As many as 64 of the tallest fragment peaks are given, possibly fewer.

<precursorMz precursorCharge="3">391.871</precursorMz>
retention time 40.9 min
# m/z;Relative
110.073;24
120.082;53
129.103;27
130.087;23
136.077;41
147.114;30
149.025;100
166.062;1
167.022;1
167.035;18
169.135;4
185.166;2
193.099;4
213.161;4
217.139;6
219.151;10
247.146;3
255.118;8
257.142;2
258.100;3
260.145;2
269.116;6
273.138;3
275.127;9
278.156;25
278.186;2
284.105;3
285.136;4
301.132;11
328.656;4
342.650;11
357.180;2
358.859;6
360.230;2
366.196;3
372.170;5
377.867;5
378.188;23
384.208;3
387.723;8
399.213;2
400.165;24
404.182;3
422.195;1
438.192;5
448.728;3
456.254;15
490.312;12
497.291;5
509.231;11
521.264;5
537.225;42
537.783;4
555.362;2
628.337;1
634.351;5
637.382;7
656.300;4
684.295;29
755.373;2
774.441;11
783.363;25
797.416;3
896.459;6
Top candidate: [+42.0106]-GYHHFVLMK 99%
Mods: acetylation on the N-terminus
Molecular formula: C56H80N14O12S
Theoretical neutral mass: 1172.5801 Da
Intensity explained: 71%
Cleavages seen: 8 of 8
Measured neutral mass: 1172.591 Da
Residues whose order the peaks leave open: none
Peaks accounted for: 147.114 [y_1], 278.156 [y_2], 490.312 [y_4], 637.382 [y_5], 774.441 [y_6], 387.723 [y_6++], 456.254 [y_7++], 537.783 [y_8++], 358.859 [y_8+++], 400.165 [b_3], 537.225 [b_4], 269.116 [b_4++], 684.295 [b_5], 342.650 [b_5++], 783.363 [b_6], 448.728 [b_7++], 129.103 [y_1-H2O], 130.087 [y_1-NH3], 260.145 [y_2-H2O], 372.170 [a_3], 509.231 [a_4], 656.300 [a_5], 755.373 [a_6], 185.166 [VL-CO internal], 213.161 [VL internal], 219.151 [FV-CO internal], 247.146 [FV internal], 257.142 [HF-CO internal], 273.138 [YH-CO internal], 275.127 [HH internal], 285.136 [HF internal], 301.132 [YH internal], 360.230 [FVL internal], 384.208 [HFV internal], 422.195 [HHF internal], 438.192 [YHH internal], 497.291 [HFVL internal], 521.264 [HHFV internal], 110.073 [immonium H], 120.082 [immonium F], 136.077 [immonium Y]

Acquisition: The sample analysed here came from Homo sapiens. Enzyme used for proteolysis: trypsin. Peptides were fragmented with HCD.